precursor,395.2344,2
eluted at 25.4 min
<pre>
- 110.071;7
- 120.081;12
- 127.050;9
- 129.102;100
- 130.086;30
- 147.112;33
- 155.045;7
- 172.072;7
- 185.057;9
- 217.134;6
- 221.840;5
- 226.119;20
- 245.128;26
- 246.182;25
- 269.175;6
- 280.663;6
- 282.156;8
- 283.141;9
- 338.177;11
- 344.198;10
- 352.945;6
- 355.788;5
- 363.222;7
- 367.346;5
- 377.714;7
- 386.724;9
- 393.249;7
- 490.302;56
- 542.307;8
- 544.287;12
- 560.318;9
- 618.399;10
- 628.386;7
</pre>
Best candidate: GNKPFVK [almost certain]
Calculated monoisotopic mass: 788.4545 Da
Precursor error: -0.3 ppm
Bond coverage: 5 of 6
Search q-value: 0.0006
From protein: MIOREX complex component 9 (MRX9, Q07349)
Specificity: one end was not made by the enzyme
Order not fixed by the main ion series: G1-N2
Peak identities:
120.08,imm F
129.10,y1-H2O
130.09,y1-NH3
147.11,y1
155.05,b2-NH3
172.07,b2
217.13,internal PF-CO
245.13,internal PF
246.18,y2
282.16,b3-H2O
283.14,b3-NH3
344.20,internal PFV
386.72,parent-NH3++
393.25,y3
490.30,y4
544.29,b5
618.40,y5

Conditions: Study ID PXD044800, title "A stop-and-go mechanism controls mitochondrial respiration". Organism(s): Saccharomyces cerevisiae. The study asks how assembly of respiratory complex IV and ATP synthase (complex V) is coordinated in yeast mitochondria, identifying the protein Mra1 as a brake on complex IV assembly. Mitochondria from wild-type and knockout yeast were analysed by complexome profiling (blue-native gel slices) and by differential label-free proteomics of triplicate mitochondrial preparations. Conditions of this sample: material: mitochondria. Cleavage enzyme: trypsin. Acquisition was done on Orbitrap Exploris 480.